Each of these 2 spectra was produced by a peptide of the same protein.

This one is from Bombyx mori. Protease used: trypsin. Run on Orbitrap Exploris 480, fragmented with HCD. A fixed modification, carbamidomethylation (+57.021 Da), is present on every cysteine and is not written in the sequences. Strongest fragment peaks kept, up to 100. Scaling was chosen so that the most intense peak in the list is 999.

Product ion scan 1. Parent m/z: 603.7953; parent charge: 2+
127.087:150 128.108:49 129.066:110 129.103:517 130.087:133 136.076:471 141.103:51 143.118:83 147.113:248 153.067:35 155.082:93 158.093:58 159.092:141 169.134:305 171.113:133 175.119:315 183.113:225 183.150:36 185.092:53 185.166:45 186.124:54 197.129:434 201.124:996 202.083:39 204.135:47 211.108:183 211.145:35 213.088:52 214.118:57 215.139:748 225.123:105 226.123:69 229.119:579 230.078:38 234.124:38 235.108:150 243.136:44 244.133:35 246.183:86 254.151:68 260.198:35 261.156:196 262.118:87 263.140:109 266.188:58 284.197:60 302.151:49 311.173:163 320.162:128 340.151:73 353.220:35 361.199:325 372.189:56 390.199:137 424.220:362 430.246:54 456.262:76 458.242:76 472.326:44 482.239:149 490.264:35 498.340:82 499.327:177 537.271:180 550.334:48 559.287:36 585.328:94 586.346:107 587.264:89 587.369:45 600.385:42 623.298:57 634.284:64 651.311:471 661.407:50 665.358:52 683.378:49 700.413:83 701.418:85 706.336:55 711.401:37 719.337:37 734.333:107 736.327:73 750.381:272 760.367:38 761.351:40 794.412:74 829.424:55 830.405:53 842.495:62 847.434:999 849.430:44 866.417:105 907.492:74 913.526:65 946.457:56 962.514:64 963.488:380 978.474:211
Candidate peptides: {"EVMPVNFEGGK": "very strong, 99%"}
Identified fragments: 847.434 = y8, 201.124 = a2, 229.119 = b2, 129.103 = y1-H2O, 651.311 = y6, 424.220 = y8(2+), 750.381 = y7, 147.113 = y1, 978.474 = y9, 261.156 = y3, 211.108 = b2-H2O, 537.271 = y5, 311.173 = internal-PVN, 390.199 = y4, 130.087 = y1-NH3, 458.242 = internal-PVNF, 634.284 = y6-NH3, 372.189 = y4-H2O, 829.424 = y8-H2O, 186.124 = y2-H2O, 830.405 = y8-NH3, 204.135 = y2, 244.133 = y3-NH3
Likely co-fragmented peptide: RGEIM(+15.99)MYANQQLLAR/3 at m/z 603.98, with 175.119 = y1, 472.326 = y4, 600.385 = y5, 734.333 = b6, 913.526 = y8

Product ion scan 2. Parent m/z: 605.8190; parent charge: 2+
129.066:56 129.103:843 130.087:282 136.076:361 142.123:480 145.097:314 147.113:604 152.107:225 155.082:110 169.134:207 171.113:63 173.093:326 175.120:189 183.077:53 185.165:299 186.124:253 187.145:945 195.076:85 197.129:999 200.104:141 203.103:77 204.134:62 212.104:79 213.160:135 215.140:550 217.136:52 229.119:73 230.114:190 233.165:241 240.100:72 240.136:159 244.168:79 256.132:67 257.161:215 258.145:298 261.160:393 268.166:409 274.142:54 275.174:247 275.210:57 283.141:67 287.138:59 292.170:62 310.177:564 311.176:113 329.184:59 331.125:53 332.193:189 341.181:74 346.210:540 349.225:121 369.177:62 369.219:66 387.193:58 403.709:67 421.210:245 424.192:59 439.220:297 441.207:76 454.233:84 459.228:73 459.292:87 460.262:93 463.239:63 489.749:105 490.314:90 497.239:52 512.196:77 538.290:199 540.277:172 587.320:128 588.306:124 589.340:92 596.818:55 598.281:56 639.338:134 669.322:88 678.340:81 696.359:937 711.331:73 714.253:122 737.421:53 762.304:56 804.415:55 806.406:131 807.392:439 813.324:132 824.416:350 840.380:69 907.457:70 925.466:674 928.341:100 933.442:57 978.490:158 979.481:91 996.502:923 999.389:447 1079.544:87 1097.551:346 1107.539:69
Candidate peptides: {"LTATQGTVEYK": "very strong, 99%"}
Identified fragments: 197.129 = b2-H2O, 187.145 = a2, 696.359 = y6, 996.502 = y9, 129.103 = y1-H2O, 925.466 = y8, 147.113 = y1, 310.177 = y2, 215.140 = b2, 807.392 = y7-NH3, 268.166 = b3-H2O, 136.076 = imm. Y, 824.416 = y7, 1097.551 = y10, 173.093 = internal-TA, 145.097 = internal-TA-CO, 258.145 = internal-GTV, 439.220 = y3, 130.087 = y1-NH3, 421.210 = y3-H2O, 538.290 = y4, 230.114 = internal-TQ, 540.277 = y10-H2O(2+), 240.136 = internal-GTV-H2O, 978.490 = y9-H2O, 639.338 = y5, 806.406 = y7-H2O, 155.082 = internal-TA-H2O, 489.749 = y9-H2O(2+), 979.481 = y9-NH3, 1079.544 = y10-H2O, 454.233 = y8-H2O(2+), 212.104 = internal-TQ-H2O, 229.119 = internal-VE, 907.457 = y8-H2O, 256.132 = internal-TAT-H2O, 403.709 = y7-H2O(2+), 463.239 = y8(2+), 287.138 = internal-TQG, 596.818 = p-H2O(2+), 274.142 = internal-TAT

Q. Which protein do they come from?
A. Uncharacterized protein (101746245, A0A8R2AL55).

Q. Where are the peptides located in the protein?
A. EVMPVNFEGGK (44-54), LTATQGTVEYK (136-146).

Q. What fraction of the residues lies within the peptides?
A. The peptides cover 22 of the 315 residues, i.e. 7%.